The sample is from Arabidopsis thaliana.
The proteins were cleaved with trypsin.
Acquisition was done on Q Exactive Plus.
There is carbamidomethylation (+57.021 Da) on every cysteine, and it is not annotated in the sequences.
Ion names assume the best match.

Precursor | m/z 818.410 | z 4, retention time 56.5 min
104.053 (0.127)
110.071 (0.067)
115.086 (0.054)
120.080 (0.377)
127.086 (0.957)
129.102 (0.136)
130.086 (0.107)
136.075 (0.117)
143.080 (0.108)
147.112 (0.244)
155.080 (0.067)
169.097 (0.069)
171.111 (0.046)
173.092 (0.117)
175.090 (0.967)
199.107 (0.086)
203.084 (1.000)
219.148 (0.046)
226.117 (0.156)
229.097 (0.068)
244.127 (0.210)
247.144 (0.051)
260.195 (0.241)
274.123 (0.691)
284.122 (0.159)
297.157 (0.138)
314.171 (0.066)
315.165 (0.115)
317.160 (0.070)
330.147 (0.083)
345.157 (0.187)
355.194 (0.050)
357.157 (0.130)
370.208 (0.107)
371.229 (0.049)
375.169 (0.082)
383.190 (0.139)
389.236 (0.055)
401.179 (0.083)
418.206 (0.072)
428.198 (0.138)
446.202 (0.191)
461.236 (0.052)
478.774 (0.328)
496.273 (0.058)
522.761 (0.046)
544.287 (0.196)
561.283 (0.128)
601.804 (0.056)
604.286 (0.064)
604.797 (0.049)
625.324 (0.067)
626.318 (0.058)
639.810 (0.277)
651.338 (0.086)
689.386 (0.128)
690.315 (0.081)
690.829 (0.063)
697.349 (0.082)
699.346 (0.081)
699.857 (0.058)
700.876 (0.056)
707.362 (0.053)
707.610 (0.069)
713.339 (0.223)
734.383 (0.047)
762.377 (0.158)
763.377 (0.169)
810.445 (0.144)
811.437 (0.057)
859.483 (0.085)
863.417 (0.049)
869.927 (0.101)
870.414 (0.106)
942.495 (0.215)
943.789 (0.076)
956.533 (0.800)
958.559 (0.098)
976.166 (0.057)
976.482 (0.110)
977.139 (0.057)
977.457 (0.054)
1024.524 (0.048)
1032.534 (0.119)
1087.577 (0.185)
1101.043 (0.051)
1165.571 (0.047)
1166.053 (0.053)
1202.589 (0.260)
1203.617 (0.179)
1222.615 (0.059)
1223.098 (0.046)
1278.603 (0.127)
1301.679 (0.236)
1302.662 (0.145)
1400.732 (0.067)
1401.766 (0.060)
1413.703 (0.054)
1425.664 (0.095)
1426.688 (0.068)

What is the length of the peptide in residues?
31 residues long.

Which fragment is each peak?
y1 +K 147.112
y2 +I 260.195
y3 +E 389.236
y5 +GD 561.283
y6 +K 689.386
y8 +GI 859.483
y9 +P 956.533
y9++ 478.774
y10 +M 1087.577
y10++ 544.287
y11 +D 1202.589
y11++ 601.804
y12 +V 1301.679
y12++ 651.338
y13 +V 1400.732
y13++ 700.876
y19++ 1032.534
y20++ +H 1101.043
y20+++ 734.383
y21++ +E 1165.571
y27+++ 976.166
b2 +AM 203.084
b3 +A 274.123
b4 +A 345.157
b5 +T 446.202
b12++ 604.286
y1-H2O 129.102
y1-NH3 130.086
y3-H2O 371.229
y4-NH3++ 244.127
b5-H2O 428.198
b19-H2O++ 976.482
a2 175.090
a4 317.160
a5 418.206
internal-AA-CO 115.086
internal-PG-CO 127.086
internal-AA 143.080
internal-PG 155.080
internal-PA 169.097
internal-GI 171.111
internal-AT 173.092
internal-TP 199.107
internal-FV-CO 219.148
internal-MP 229.097
internal-FV 247.144
internal-PAD 284.122
internal-VVD 314.171
internal-MAAT 375.169
internal-PADV 383.190
internal-FVVD 461.236
internal-PADVI 496.273
imm. M 104.053
imm. H 110.071
imm. F 120.080
imm. Y 136.075

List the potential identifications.
AMAATPADVIEHPNAYAFVVDMPGIKGDEIK
Estimated probability: 0.99

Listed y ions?
y1, y2, y3, y5, y6, y8, y9, y10, y11, y12, y13, y19, y20, y21 and y27.

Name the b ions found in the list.
b2, b3, b4, b5 and b12.

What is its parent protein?
17.6 kDa class II heat shock protein (HSP17.6, P29830), residues 41 to 71.

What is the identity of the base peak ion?
The ion b2 accounts for m/z 203.084: the first 2 residues (AM), charge 1+.